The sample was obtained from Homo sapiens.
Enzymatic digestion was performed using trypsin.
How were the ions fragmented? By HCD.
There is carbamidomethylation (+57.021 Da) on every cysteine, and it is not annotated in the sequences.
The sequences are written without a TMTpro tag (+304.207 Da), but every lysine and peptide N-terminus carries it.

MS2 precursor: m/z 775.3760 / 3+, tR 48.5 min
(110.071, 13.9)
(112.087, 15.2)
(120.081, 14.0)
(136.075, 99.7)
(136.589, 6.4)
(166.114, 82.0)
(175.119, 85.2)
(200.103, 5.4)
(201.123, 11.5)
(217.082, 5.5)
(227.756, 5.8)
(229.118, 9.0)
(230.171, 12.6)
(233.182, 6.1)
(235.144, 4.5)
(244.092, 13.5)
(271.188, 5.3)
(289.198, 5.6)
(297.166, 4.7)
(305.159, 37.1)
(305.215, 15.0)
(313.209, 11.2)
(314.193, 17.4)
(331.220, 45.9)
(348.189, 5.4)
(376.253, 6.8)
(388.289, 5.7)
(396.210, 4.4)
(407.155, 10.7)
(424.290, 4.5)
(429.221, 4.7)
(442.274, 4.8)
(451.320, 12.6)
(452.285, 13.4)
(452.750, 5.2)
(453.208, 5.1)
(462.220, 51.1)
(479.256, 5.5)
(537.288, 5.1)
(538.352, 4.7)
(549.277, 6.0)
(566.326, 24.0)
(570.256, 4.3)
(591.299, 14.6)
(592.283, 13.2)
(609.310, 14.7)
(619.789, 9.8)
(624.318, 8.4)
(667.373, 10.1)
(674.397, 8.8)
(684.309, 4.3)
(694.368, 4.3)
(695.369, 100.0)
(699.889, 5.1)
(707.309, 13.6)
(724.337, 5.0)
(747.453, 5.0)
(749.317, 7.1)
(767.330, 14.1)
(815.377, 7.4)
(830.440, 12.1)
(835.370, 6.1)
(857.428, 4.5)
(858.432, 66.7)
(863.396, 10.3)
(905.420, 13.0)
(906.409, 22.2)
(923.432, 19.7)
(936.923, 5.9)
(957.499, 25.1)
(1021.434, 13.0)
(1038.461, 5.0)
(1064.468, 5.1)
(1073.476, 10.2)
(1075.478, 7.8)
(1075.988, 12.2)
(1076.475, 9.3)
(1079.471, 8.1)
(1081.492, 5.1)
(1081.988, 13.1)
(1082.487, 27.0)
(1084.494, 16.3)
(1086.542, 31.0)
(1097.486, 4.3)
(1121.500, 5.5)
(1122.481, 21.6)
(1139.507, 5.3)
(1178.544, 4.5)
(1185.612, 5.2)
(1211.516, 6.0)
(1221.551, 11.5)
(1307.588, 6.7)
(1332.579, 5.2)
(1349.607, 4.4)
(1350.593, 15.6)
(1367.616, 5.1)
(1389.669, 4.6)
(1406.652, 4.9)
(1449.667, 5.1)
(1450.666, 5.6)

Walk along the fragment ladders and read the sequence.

The precursor m/z of 775.3760 at charge 3+ translates to a neutral mass of 2323.106 Da.

y ions in order from the C-terminus, measured from water plus a proton (19.018):
y1 175.119: +156.101 = R
y2 331.220: +156.101 = R
y4 609.310: +278.090 = a gap that could be D + Y, or F + M, or M + M(+15.99)
y5 724.337: +115.027 = D
y7 923.432: +199.095 = a gap that could be A + Q
y8 1038.461: +115.029 = D
y9 1139.507: +101.046 = T
y11 1367.616: +228.109 = a gap that could be D + L/I, or E + V, or M + P
The whole peptide (MH+) lies 956.50 above the last y ion, matching residues left unassigned

b series, reading in from the N-terminus, initial value a proton (1.007):
b1 452.285: +451.278 = F with the terminal +304.21
b2 566.326: +114.041 = N
b3 695.369: +129.043 = E
b4 858.432: +163.063 = Y
b5 957.499: +99.067 = V
b6 1086.542: +129.043 = E
b7 1185.612: +99.070 = V

The steps fix FNEYVEVTD(199.095 Da)D(278.090 Da)RR, where a mass stands for residues that they leave open.

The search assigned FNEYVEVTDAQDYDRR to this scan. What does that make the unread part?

AQ weighs 199.096, for the gap of 199.095.
YD weighs 278.090, for the gap of 278.090.
Total: 2323.104 Da calculated, 2323.106 Da from the precursor.

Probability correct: 0.99
Fragment annotation: 695.369 [b3]; 136.075 [Imm-Y]; 175.119 [y1]; 166.114 [y2²⁺]; 858.432 [b4]; 462.220 [y7²⁺]; 331.220 [y2]; 305.159 [y4²⁺]; 1086.542 [b6]; 957.499 [b5]; 566.326 [b2]; 906.409 [y7-NH3]; 1122.481 [y9-NH3]; 923.432 [y7]; 314.193 [y2-NH3]; 1350.593 [y11-NH3]; 112.087 [Imm-R-NH3]; 305.215 [tag ion]; 609.310 [y4]; 591.299 [y4-H2O]; 120.081 [Imm-F]; 707.309 [y5-NH3]; 244.092 [internal NE]; 452.285 [b1]; 592.283 [y4-NH3]; 905.420 [y7-H2O]; 1021.434 [y8-NH3]; 830.440 [a4]; 1221.551 [y10-NH3]; 201.123 [internal VT]; 313.209 [y2-H2O]; 407.155 [internal NEY]; 667.373 [a3]; 619.789 [y10²⁺]; 229.118 [internal VE]; 815.377 [y13²⁺]; 835.370 [y6-NH3]; 936.923 [y15²⁺]; 1450.666 [y12-NH3+i]; 1121.500 [y9-H2O]; 217.082 [internal TD]; 200.103 [internal AQ]; 1139.507 [y9]; 1185.612 [b7]; 1449.667 [y12-NH3]; 1367.616 [y11]; 724.337 [y5]; 1038.461 [y8]; 429.221 [y3-NH3]; 424.290 [a1]; 1349.607 [y11-H2O]; 570.256 [y9²⁺]; 684.309 [y11²⁺]